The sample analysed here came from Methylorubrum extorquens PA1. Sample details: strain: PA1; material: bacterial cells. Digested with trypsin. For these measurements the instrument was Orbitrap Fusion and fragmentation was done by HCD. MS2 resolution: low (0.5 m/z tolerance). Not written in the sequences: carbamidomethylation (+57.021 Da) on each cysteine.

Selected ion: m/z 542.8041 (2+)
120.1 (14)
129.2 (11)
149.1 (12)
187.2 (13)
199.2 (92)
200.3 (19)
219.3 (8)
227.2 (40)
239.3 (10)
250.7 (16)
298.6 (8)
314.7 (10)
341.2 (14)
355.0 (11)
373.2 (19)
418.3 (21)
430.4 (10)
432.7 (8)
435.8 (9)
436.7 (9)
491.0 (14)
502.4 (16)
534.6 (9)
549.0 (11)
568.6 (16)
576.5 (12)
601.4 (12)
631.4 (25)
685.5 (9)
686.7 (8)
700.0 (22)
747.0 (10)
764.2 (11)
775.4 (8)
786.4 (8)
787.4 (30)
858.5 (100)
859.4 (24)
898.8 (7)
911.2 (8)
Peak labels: 373.2 = y3; 502.4 = y4; 631.4 = y5; 787.4 = y7; 858.5 = y8; 227.2 = b2; 199.2 = a2; 859.4 = y8 iso1
Potential peptides:
* LIAGVEEPTR	very strong
Mods: none | Elemental formula: C47H81N13O16 | Measured neutral mass: 1083.594 Da